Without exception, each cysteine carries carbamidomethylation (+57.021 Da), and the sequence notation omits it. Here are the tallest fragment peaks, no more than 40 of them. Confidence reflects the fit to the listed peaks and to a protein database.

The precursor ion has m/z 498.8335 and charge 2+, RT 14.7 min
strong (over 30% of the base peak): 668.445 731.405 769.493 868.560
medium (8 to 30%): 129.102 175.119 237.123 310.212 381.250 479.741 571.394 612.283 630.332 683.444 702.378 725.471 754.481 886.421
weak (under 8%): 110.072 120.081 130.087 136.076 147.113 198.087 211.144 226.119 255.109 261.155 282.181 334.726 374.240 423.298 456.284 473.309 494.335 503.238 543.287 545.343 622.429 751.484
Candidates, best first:
1. KVTPAIVIR (99%)
Mods: none; Precursor error: +3.3 ppm; Protein: 60S ribosomal protein L23 (PPAR00522_LOCUS13739, A0A7S0YIV3); Protein positions: 75-83; Observed mass: 995.652 Da; Order taken from the database: A5-I8
Peak labels: 175.119 = y1 | 211.144 = b2-17 | 282.181 = int(PAI) | 334.726 = y6(2+) | 381.250 = int(PAIV) | 494.335 = int(PAIVI) | 571.394 = y5 | 668.445 = y6 | 751.484 = y7-18 | 769.493 = y7 | 868.560 = y8

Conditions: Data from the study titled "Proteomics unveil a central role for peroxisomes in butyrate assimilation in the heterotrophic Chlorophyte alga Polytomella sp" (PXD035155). Taxon: Polytomella sp. SAG 198.80. Sample conditions: strain: SAG 198.80; material: cells; medium: HBP medium with butyrate (1 gC/L); time: exponential growth phase. Proteolysis was carried out with trypsin. Which instrument? Q Exactive HF.